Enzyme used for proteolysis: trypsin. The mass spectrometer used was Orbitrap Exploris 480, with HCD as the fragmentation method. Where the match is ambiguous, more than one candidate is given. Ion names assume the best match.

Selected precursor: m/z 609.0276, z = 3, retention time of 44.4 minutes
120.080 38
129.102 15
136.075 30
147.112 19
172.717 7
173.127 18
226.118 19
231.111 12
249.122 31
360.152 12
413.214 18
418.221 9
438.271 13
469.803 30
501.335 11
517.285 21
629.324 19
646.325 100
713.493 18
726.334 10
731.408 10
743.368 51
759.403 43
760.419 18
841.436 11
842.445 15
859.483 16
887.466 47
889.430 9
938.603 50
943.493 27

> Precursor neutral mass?
1824.061 Da; that is (m/z − 1.00728) times 3.

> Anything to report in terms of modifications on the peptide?
No, none to report.

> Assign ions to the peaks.
147.112: y1 +K; 501.335: y4 +LLQ; 713.493: y6 +LV; 938.603: y8 +PQ; 469.803: y8^2; 418.221: b3 +RFN; 517.285: b4 +V; 646.325: b5 +E; 759.403: b6 +I; 887.466: b7 +Q; 129.102: y1-18; 226.118: int. QP; 438.271: int. PQLV; 120.080: imm F

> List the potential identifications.
1. RFNVEIQPQLVLLQK, 0.99

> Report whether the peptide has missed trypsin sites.
Missed cleavages: 1; C-terminal to R1.

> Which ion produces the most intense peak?
Peak m/z 646.325 -> b5: the first 5 residues (RFNVE), charge 1+.

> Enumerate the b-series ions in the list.
b3, b4, b5, b6 and b7.

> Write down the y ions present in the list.
y1, y4, y6 and y8.